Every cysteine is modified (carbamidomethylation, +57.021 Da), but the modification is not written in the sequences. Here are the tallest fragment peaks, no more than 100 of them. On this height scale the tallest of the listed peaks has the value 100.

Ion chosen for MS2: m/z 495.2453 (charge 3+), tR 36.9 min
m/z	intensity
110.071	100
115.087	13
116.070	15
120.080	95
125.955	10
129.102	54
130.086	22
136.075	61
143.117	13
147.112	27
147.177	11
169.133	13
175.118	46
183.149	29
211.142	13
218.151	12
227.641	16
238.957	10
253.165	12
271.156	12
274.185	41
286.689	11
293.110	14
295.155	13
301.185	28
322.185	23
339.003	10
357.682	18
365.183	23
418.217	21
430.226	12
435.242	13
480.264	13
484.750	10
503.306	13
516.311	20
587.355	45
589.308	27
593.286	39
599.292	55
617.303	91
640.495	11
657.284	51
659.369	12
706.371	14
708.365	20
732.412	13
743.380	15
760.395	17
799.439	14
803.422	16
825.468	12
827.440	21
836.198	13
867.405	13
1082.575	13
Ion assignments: y1 = 147.112; y2 = 218.151; y3 = 365.183; y5 = 657.284; b5 = 617.303; b6^2 = 357.682; b7 = 827.440; y1-H2O = 129.102; y1-NH3 = 130.086; y3-CH4SO = 301.185; y4-CH4SO = 430.226; y5-CH4SO = 593.286; y6-CH4SO = 706.371; y7-CH4SO = 803.422; b2-NH3 = 253.165; b5-H2O = 599.292; a5 = 589.308; immonium Y = 136.075
Peptide candidates:
#1 LREMSPLYEM[Oxidation]AK (prob. 0.99)
PTMs: oxidation on M10
Elemental formula: C64H106N16O20S2
Mass error: -4.7 ppm
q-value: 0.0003
From protein: Cysteine desulfurase IscS (iscS, A0A0K2GIC1)
Position in protein: 381-392
Organism: Nitrospira moscoviensis
Measured neutral mass: 1482.714 Da
Residues the ladder does not order: L1-S5, Y8-E9

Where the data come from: The analysed material came from Nitrospira moscoviensis. Sample conditions: run type: fraction series; strain: M-1; genome: NZ_CP011801.1; material: cells; medium: NOB mineral salts medium with nitrite; setting: membrane bioreactor, steady state; extract: soluble protein fraction, high pH reversed-phase fractionated; fraction: high pH fraction 5. The proteins were cleaved with trypsin. The mass spectrometer used for acquisition was Q Exactive.